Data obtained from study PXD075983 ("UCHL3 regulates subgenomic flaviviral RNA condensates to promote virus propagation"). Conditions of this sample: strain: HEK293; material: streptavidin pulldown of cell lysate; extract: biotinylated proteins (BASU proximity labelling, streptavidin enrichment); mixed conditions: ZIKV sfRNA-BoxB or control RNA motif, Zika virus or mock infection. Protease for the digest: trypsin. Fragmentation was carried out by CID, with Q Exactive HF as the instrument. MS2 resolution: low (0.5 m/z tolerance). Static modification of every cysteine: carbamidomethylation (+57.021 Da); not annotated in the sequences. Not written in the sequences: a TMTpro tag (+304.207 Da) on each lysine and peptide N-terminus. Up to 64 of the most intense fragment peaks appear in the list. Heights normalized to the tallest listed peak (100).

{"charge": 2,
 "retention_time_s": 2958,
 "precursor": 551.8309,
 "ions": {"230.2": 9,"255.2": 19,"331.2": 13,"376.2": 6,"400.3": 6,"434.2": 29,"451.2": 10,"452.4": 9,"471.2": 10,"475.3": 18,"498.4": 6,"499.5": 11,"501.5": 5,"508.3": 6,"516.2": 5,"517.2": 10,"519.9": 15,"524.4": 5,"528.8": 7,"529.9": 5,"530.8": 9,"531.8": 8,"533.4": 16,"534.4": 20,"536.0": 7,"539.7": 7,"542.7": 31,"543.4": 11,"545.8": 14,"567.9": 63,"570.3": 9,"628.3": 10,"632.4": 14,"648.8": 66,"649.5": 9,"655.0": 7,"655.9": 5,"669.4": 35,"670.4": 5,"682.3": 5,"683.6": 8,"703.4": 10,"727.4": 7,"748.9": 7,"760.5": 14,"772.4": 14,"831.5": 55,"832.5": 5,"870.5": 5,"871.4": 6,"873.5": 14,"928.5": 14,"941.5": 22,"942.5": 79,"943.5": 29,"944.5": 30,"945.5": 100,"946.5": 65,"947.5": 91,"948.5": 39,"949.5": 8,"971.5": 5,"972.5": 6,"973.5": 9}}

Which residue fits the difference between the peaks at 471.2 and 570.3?
Peak-to-peak difference 99.1; matches valine (V), residue mass 99.1.

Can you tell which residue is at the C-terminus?
Arginine, symbol R.

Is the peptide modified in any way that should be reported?
No modification to report.

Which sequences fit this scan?
- EVVAGAPR (confidence 0.99)

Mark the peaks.
831.5 is b6+, 669.4 is y7+, 542.7 is parent-H2O++, 434.2 is b1+, 255.2 is y2-NH3+, 533.4 is b2+, 760.5 is b5+, 632.4 is b3+, 928.5 is b7+, 703.4 is b4+, 471.2 is y5+, 570.3 is y6+, 400.3 is y4+, 670.4 is y7+ 13C, 832.5 is b6+ 13C

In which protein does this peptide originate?
Protein Wiz (WIZ, O95785), residues 940 to 947.

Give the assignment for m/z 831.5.
m/z 831.5 corresponds to b6+, i.e. the first 6 residues (EVVAGA), charge 1+.